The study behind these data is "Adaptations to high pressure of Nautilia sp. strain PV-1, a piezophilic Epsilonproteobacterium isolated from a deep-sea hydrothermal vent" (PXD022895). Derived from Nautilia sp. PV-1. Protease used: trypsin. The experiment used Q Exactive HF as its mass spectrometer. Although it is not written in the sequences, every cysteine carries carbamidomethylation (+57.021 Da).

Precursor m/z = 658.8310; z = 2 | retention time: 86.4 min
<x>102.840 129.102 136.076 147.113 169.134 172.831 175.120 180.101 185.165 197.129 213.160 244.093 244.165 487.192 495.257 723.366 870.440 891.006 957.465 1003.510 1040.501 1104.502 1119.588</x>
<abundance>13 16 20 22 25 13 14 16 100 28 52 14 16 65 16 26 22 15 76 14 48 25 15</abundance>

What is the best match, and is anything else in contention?
VIM[Oxidation]SFVENAYK
Confidence: 99%
Not ruled out: none close

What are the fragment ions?
y1-H2O (129.102); imm. Y (136.076); y1 (147.113); a2 (185.165); b2 (213.160); int(EN) (244.093); y4 (495.257); y6 (723.366); y7 (870.440); y8 (957.465); y9-CH4SO (1040.501); y9 (1104.502)

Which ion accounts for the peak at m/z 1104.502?
You are looking at y9 at m/z 1104.502, which corresponds to the last 9 residues (MSFVENAYK), charge 1+.

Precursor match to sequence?
Theoretical m/z = 658.8314, thus error = -0.6 ppm.